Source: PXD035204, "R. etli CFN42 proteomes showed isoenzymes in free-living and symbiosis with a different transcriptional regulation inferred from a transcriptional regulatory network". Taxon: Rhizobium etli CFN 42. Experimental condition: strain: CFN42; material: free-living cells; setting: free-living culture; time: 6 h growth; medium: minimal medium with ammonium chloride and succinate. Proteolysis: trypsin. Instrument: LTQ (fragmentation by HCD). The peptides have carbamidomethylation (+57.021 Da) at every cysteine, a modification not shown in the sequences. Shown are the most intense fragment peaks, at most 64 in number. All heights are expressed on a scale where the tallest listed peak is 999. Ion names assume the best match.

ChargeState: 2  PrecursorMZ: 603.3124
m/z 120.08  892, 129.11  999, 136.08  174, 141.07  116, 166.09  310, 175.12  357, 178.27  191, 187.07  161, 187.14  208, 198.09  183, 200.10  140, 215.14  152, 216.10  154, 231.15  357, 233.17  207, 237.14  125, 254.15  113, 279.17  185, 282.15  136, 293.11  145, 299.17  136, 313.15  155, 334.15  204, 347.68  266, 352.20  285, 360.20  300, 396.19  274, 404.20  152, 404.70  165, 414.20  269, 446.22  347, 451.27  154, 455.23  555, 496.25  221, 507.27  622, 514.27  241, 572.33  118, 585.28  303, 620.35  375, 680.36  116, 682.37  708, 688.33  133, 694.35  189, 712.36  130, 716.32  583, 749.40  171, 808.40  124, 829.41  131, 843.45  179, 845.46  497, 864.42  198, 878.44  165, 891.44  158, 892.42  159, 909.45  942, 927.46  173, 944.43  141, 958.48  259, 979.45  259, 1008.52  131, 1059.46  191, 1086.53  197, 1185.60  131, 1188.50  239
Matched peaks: 166.09 y1 +F | 279.17 y2 +L | 200.10 b2 +QA | 299.17 b3 +V | 514.27 b5 +TN | 712.36 b7 +PT | 927.46 b9 +NT | 282.15 b3-NH3 | 496.25 b5-H2O | 694.35 b7-H2O | 808.40 b8-H2O | 909.45 b9-H2O | 313.15 int TNP | 414.20 int TNPT | 120.08 imm(F)
Top hit: QAVTNPTNTLF
Conf.: secure, 99%
Formula: C53H84N14O18; Calculated mass: 1204.6088 Da; Backbone bonds with an ion: 6 of 10; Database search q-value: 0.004; Protein: Chaperone protein DnaK (dnaK, Q2KDW6); Location: 57-67; Measured neutral mass: 1204.610 Da; Termini: one end was not made by the enzyme; Residues whose order the peaks leave open: Q1-A2, T4-N5, P6-T7, N8-T9